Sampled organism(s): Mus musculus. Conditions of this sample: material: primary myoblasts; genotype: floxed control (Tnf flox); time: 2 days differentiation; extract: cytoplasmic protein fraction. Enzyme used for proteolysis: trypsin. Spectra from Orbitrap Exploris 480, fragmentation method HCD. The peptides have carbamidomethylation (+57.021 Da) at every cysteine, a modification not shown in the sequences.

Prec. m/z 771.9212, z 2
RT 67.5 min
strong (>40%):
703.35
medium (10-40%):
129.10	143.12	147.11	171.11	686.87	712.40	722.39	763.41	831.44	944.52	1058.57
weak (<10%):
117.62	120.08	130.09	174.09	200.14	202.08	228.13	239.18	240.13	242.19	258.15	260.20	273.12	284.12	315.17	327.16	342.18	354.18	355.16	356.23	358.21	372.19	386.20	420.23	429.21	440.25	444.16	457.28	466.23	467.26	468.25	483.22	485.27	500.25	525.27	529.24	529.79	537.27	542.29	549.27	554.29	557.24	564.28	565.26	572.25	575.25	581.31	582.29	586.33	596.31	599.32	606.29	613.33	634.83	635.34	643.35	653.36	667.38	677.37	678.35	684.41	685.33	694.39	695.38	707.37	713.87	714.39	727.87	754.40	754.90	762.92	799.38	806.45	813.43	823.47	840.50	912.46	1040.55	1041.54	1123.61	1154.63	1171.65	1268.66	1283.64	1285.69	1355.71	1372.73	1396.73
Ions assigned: 703.35 y6, 831.44 y7, 1058.57 y9, 686.87 y12²⁺, 171.11 b2, 944.52 y8, 763.41 parent-NH3²⁺, 722.39 y13²⁺, 147.11 y1, 712.40 b7, 143.12 a2, 129.10 y1-H2O, 1171.65 y10, 485.27 b5, 420.23 y3, 685.33 y6-H2O, 372.19 b4, 202.08 internal SN, 695.38 b7-NH3, 643.35 y11²⁺, 457.28 a5, 1041.54 y9-NH3, 386.20 internal ASNL, 599.32 b6, 678.35 y12-NH3²⁺, 1372.73 y12, 582.29 b6-NH3, 762.92 parent-H2O²⁺, 228.13 internal NL, 260.20 y2, 130.09 y1-NH3, 354.18 b4-H2O, 586.33 y10²⁺, 258.15 b3, 557.24 internal PGECL, 468.25 b5-NH3, 1285.69 y11, 606.29 y5, 840.50 b8, 273.12 internal ASN, 823.47 b8-NH3, 315.17 internal SNL, 444.16 internal PGEC, 429.21 internal SNLN, 200.14 internal NL-CO, 1396.73 b13, 1355.71 y12-NH3, 713.87 y13-NH3²⁺, 1123.61 b11, 813.43 y7-H2O, 284.12 internal PGE, 1283.64 b12, 529.79 y9²⁺, 694.39 b7-H2O, 684.41 a7, 242.19 y2-H2O, 467.26 b5-H2O, 240.13 b3-H2O, 581.31 b6-H2O, 1268.66 y11-NH3, 1154.63 y10-NH3, 342.18 internal NLN, 355.16 b4-NH3, 549.27 y4, 356.23 internal NLK, 1040.55 y9-H2O, 174.09 internal SN-CO, 634.83 y11-NH3²⁺
Candidate: VASNLNLKPGECLK - very strong, 99%
Mods: only the fixed ones; Monoisotopic mass: 1541.8236 Da; Precursor error: +2.8 ppm; Source protein: Galectin-1 (Lgals1, P16045); Location: 6-19; Species: Mus musculus; Neutral mass: 1541.828 Da; Residues the ladder does not order: none